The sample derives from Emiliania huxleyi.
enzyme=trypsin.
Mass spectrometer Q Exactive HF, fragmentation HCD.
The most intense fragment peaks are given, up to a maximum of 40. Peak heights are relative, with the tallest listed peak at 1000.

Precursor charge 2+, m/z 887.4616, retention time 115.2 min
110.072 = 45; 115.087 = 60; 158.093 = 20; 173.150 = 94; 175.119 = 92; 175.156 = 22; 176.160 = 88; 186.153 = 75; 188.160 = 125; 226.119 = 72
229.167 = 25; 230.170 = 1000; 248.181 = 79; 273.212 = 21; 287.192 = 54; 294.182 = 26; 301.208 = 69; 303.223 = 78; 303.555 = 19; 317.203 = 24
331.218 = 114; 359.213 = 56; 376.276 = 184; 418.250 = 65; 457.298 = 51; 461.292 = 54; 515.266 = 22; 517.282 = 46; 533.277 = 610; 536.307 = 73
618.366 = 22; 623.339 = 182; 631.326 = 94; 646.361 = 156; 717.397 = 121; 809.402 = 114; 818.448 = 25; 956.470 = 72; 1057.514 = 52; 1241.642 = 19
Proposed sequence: [+229.1629]-TSDLATFGESC[+57.0215]K[+229.1629]
Conf.: 99%
Mods: a TMT 6/10/11-plex tag on the N-terminus, carbamidomethylation on C11 and a TMT 6/10/11-plex tag on K12
Molecular formula: C70[13C]8H126N16[15N]2O26S
Matched intensity: 69%
Backbone bonds with an ion: 10 of 11
Observed mass: 1772.909 Da
Stretches of unproven order: G8-E9
Ions assigned: intact tag 230.170, b3 533.277, y1 376.276, y3 623.339, b4 646.361, b5 717.397, b1 331.218, y5 809.402, a1 303.223, y2 536.307, y6 956.470, b2 418.250, y7 1057.514, b6 818.448, b3-H2O 515.266, a4 618.366, y9 1241.642